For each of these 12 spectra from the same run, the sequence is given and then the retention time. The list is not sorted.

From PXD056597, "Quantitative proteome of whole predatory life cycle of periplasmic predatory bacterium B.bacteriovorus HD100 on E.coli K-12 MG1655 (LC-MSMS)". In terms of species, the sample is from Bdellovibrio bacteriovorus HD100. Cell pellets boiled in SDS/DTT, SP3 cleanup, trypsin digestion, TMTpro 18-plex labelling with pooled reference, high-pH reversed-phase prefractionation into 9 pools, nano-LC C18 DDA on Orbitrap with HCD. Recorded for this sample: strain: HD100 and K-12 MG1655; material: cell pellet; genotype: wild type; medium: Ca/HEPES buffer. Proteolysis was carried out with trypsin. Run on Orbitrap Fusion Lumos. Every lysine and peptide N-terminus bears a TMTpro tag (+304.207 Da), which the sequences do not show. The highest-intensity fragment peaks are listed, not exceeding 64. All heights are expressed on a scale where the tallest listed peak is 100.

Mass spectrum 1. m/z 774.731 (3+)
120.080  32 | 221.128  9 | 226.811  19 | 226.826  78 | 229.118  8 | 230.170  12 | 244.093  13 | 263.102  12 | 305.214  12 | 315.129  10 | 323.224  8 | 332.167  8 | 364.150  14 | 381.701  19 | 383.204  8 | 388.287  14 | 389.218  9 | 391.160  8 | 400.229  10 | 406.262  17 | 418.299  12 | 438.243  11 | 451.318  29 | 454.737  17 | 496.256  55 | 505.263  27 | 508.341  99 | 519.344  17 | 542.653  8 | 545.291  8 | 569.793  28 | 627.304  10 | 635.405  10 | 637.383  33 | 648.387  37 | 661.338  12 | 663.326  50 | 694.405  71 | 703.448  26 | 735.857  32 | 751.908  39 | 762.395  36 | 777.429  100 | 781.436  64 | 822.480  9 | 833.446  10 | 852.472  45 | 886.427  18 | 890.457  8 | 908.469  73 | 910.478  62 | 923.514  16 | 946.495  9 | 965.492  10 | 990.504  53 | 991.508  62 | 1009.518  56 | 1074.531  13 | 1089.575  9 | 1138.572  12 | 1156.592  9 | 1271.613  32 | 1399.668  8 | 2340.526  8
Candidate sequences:
1) TIEEMTFDQAASGEGK - very high, 99%
Labelled peaks: 120.080 = F immonium, 244.093 = int(DQ), 263.102 = int(FD), 305.214 = whole tag, 315.129 = int(DQA), 364.150 = int(TFD), 391.160 = int(FDQ), 406.262 = b1, 451.318 = y1, 508.341 = y2, 519.344 = b2, 637.383 = y3, 648.387 = b3, 694.405 = y4, 777.429 = b4, 781.436 = y5, 852.472 = y6, 890.457 = b5-H2O, 908.469 = b5, 923.514 = y7, 991.508 = b6-H2O, 1009.518 = b6, 1138.572 = b7-H2O, 1156.592 = b7, 1271.613 = b8, 1399.668 = b9
Eluted at 69.5 min

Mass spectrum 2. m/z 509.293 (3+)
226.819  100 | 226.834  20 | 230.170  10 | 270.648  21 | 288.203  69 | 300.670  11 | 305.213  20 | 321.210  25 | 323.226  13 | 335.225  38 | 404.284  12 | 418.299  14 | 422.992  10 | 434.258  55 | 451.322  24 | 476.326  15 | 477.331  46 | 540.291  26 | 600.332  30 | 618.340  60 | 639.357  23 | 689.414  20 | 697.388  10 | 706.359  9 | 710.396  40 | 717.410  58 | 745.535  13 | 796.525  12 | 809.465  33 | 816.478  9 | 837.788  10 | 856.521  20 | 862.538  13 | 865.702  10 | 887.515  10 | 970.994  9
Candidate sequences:
1) EPSVVAVHDLR - very high, 99%
Labelled peaks: 270.648 = y4^2+, 288.203 = y2, 305.213 = whole tag, 434.258 = b1, 540.291 = y4, 600.332 = b3-H2O, 618.340 = b3, 639.357 = y5, 689.414 = a4, 710.396 = y6, 717.410 = b4, 809.465 = y7, 816.478 = b5, 887.515 = b6
Eluted at 51.9 min

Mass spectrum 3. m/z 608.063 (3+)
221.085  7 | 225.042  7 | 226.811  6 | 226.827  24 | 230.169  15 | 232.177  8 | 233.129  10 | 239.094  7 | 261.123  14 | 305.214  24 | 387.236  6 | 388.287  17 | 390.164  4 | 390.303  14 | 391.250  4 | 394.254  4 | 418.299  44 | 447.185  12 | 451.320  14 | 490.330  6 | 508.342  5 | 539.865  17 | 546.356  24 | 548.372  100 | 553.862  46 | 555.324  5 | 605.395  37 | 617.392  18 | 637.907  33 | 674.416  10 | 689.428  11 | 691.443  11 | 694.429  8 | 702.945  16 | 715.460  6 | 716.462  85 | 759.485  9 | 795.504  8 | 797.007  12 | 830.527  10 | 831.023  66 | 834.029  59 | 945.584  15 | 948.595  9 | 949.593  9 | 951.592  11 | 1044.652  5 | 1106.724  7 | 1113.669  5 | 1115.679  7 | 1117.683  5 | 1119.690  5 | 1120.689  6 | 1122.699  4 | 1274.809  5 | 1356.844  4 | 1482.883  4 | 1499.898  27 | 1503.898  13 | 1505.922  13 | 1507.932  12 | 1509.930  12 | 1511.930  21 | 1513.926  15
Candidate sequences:
1) IQAGKPAPK - very high, 99%
Labelled peaks: 305.214 = whole tag, 390.303 = a1, 418.299 = b1, 451.320 = y1, 490.330 = int(GK), 546.356 = b2, 548.372 = y2, 553.862 = b5^2+, 617.392 = b3, 637.907 = b7^2+, 674.416 = b4, 689.428 = int(QAGK), 694.429 = y8-NH3^2+, 702.945 = y8^2+, 716.462 = y4, 1106.724 = b5, 1274.809 = b7
Eluted at 47.6 min

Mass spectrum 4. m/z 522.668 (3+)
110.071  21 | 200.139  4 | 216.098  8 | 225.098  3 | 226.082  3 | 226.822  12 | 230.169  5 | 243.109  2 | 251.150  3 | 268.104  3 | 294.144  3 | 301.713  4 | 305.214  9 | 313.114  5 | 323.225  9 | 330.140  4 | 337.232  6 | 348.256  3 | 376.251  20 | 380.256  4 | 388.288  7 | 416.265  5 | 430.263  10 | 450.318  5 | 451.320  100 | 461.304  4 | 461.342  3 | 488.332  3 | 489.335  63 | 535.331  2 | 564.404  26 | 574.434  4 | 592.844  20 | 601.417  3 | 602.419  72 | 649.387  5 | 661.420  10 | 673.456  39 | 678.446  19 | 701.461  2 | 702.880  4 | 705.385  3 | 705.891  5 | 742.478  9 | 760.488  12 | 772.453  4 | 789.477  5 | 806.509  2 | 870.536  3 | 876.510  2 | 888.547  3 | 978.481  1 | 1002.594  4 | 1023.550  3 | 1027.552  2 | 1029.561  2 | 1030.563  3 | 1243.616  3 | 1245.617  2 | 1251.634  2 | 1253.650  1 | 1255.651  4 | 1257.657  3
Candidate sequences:
1) ALLASQNIK - very high, 99%
Labelled peaks: 216.098 = int(SQ), 243.109 = int(QN), 305.214 = whole tag, 330.140 = int(SQN), 348.256 = a1, 376.251 = b1, 451.320 = y1, 461.342 = a2, 489.335 = b2, 564.404 = y2, 602.419 = b3, 661.420 = y3-NH3, 673.456 = b4, 678.446 = y3, 742.478 = b5-H2O, 760.488 = b5, 789.477 = y4-NH3, 806.509 = y4, 870.536 = b6-H2O, 876.510 = y5-NH3, 888.547 = b6, 1002.594 = b7
Eluted at 64.0 min

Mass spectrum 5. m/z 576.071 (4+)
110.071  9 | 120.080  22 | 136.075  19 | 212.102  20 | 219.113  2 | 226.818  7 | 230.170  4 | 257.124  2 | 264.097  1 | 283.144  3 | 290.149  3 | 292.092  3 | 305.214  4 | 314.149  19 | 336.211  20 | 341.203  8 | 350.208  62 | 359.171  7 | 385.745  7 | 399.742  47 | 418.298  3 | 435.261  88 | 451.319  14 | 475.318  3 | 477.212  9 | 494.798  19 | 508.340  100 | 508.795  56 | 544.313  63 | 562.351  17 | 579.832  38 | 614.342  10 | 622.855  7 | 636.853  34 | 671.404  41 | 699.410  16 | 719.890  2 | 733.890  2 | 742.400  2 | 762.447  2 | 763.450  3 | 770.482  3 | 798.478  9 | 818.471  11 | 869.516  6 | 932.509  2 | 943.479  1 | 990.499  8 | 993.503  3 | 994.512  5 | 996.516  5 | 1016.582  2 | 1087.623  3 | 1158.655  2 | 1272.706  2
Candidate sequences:
1) LGSHVAFAANPNFYGK - very high, 99%
Labelled peaks: 110.071 = H immonium, 120.080 = F immonium, 136.075 = Y immonium, 212.102 = int(NP), 219.113 = int(AF), 257.124 = int(AAN), 290.149 = int(AFA), 305.214 = whole tag, 341.203 = b4-H2O^2+, 350.208 = b4^2+, 359.171 = int(PNF), 399.742 = b5^2+, 418.298 = b1, 435.261 = b6^2+, 451.319 = y1, 475.318 = b2, 508.340 = y2, 508.795 = b7^2+, 544.313 = b8^2+, 562.351 = b3, 579.832 = b9^2+, 636.853 = b10^2+, 671.404 = y3, 699.410 = b4, 733.890 = b12-NH3^2+, 742.400 = b12^2+, 770.482 = a5, 798.478 = b5, 818.471 = y4, 869.516 = b6, 932.509 = y5, 1016.582 = b7, 1087.623 = b8, 1158.655 = b9, 1272.706 = b10
Eluted at 70.2 min

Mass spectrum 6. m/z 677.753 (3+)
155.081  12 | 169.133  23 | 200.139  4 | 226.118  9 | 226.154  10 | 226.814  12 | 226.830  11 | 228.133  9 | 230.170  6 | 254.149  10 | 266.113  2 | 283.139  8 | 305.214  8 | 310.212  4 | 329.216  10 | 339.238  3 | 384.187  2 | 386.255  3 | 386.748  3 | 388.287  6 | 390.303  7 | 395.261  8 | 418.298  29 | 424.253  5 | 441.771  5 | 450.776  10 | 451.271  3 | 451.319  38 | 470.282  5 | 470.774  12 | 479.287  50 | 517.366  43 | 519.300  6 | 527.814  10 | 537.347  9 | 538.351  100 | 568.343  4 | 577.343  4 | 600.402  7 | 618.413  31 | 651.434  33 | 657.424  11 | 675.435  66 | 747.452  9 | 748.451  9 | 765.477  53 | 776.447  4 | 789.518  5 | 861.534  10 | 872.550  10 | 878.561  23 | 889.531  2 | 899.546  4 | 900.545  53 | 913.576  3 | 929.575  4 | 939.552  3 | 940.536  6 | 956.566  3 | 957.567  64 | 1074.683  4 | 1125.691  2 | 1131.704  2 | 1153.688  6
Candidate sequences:
1) IVTGPQGPVLNLSK - very high, 99%
Labelled peaks: 155.081 = int(GP), 200.139 = int(LN-CO), 226.118 = int(PQ), 228.133 = int(LN), 254.149 = int(GPV), 283.139 = int(GPQ), 305.214 = whole tag, 310.212 = int(PVL), 384.187 = int(TGPQ), 390.303 = a1, 418.298 = b1, 424.253 = int(PVLN), 451.319 = y1, 517.366 = b2, 538.351 = y2, 600.402 = b3-H2O, 618.413 = b3, 651.434 = y3, 657.424 = b4-H2O, 675.435 = b4, 748.451 = y4-NH3, 765.477 = y4, 861.534 = y5-NH3, 872.550 = a6, 878.561 = y5, 900.545 = b6, 929.575 = a7, 939.552 = b7-H2O, 940.536 = b7-NH3, 957.567 = b7, 1074.683 = y7, 1125.691 = a9, 1131.704 = y8, 1153.688 = b9
Eluted at 76.8 min

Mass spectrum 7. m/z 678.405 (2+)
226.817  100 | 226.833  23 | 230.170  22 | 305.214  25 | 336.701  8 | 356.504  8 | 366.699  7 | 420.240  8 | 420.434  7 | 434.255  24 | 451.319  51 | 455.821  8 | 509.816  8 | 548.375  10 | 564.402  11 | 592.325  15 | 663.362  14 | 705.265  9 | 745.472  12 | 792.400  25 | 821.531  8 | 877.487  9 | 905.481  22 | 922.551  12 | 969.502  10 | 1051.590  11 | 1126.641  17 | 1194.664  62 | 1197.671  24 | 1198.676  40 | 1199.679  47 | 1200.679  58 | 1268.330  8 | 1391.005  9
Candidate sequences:
1) EGTAELK - high, 95%
Labelled peaks: 305.214 = whole tag, 434.255 = b1, 451.319 = y1, 564.402 = y2, 592.325 = b3, 663.362 = b4, 792.400 = b5, 877.487 = a6, 905.481 = b6, 922.551 = y6
Eluted at 46.4 min

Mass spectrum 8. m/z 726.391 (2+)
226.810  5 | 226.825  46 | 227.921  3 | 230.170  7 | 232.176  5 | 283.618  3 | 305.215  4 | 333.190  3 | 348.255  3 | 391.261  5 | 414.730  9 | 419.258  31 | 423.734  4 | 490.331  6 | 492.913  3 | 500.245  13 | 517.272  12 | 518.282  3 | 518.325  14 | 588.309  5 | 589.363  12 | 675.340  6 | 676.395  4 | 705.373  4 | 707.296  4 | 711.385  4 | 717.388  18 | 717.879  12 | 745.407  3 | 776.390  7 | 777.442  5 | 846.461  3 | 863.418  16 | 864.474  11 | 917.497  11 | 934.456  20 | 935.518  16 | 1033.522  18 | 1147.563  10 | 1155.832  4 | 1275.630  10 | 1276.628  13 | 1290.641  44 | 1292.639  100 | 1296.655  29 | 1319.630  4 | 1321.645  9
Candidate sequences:
1) NVASTSAPSASR - very high, 99%
Labelled peaks: 305.215 = whole tag, 333.190 = y3, 391.261 = a1, 419.258 = b1, 490.331 = a2, 500.245 = y5-NH3, 517.272 = y5, 518.325 = b2, 588.309 = y6, 589.363 = b3, 675.340 = y7, 676.395 = b4, 717.388 = precursor-H2O^2+, 717.879 = precursor-NH3^2+, 776.390 = y8, 777.442 = b5, 846.461 = b6-H2O, 863.418 = y9, 864.474 = b6, 917.497 = b7-H2O, 934.456 = y10, 935.518 = b7, 1033.522 = y11
Eluted at 31.2 min

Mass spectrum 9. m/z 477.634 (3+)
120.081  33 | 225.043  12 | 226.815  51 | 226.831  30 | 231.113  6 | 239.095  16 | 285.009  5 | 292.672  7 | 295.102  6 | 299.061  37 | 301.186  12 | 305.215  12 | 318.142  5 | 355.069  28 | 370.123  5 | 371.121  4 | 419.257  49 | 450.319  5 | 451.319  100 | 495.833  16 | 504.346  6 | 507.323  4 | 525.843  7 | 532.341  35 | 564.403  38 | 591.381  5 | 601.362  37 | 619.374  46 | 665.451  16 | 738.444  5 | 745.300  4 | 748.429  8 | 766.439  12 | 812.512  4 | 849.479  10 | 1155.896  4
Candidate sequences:
1) NLSFTLK - very high, 99%
Labelled peaks: 120.081 = F immonium, 305.215 = whole tag, 419.257 = b1, 451.319 = y1, 504.346 = a2, 532.341 = b2, 564.403 = y2, 591.381 = a3, 601.362 = b3-H2O, 619.374 = b3, 665.451 = y3, 738.444 = a4, 748.429 = b4-H2O, 766.439 = b4, 812.512 = y4, 849.479 = b5-H2O
Eluted at 74.0 min

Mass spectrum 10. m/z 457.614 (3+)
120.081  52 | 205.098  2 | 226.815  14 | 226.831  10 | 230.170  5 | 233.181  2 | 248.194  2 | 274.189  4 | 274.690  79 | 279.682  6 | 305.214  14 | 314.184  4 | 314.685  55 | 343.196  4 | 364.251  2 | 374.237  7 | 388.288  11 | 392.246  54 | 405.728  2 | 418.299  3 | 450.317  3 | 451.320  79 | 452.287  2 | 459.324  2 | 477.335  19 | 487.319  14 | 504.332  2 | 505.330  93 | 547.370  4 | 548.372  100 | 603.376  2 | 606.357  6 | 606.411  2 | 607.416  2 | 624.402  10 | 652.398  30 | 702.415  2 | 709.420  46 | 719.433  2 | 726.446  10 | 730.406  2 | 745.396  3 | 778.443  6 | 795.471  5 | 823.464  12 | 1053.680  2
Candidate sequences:
1) SLFGNPK - very high, 98%
Labelled peaks: 120.081 = F immonium, 205.098 = int(FG), 274.690 = y2^2+, 305.214 = whole tag, 364.251 = a1, 392.246 = b1, 451.320 = y1, 477.335 = a2, 487.319 = b2-H2O, 505.330 = b2, 548.372 = y2, 624.402 = a3, 652.398 = b3, 702.415 = y4-NH3, 709.420 = b4, 719.433 = y4, 795.471 = a5, 823.464 = b5
Eluted at 63.9 min

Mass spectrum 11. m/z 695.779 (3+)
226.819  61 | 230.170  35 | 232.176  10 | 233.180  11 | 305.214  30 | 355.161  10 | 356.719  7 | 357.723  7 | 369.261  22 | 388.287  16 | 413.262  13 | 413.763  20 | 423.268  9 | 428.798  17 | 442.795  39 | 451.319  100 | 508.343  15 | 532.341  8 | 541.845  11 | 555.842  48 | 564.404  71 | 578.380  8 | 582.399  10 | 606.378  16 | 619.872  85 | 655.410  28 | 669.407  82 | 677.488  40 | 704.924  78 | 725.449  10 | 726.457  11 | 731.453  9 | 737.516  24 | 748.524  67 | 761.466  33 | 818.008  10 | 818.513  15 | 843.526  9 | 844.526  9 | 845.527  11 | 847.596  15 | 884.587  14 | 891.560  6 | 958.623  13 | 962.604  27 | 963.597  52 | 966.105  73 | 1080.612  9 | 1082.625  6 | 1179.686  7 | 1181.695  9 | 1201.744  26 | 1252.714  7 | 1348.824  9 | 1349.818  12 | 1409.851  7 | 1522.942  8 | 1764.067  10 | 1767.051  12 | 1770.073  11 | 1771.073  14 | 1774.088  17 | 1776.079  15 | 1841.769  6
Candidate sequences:
1) KFPEQVALLK - very high, 99%
Labelled peaks: 305.214 = whole tag, 355.161 = int(PEQ), 369.261 = b1^2+, 442.795 = b2^2+, 451.319 = y1, 555.842 = b4^2+, 564.404 = y2, 619.872 = b5^2+, 669.407 = b6^2+, 677.488 = y3, 704.924 = b7^2+, 737.516 = b1, 748.524 = y4, 761.466 = b8^2+, 818.008 = b9^2+, 818.513 = b9^2+ isotope, 847.596 = y5, 884.587 = b2, 958.623 = y6-NH3, 1201.744 = y8, 1348.824 = y9, 1349.818 = y9 isotope
Eluted at 75.0 min

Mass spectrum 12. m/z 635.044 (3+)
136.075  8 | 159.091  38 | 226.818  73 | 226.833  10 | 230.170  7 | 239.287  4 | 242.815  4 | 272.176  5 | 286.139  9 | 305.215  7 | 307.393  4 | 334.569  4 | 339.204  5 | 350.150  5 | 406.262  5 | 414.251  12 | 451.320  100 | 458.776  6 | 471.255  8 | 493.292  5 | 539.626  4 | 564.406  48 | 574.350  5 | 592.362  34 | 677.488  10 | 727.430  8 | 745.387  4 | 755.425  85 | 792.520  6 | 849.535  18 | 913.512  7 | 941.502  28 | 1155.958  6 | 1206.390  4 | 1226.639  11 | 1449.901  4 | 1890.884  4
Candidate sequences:
1) TSVYWIGDLIK - very high, 99%
Labelled peaks: 136.075 = Y immonium, 159.091 = W immonium, 286.139 = int(IGD), 305.215 = whole tag, 350.150 = int(YW), 406.262 = b1, 451.320 = y1, 493.292 = b2, 564.406 = y2, 574.350 = b3-H2O, 592.362 = b3, 677.488 = y3, 727.430 = a4, 755.425 = b4, 792.520 = y4, 849.535 = y5, 913.512 = a5, 941.502 = b5, 1226.639 = b8
Eluted at 89.7 min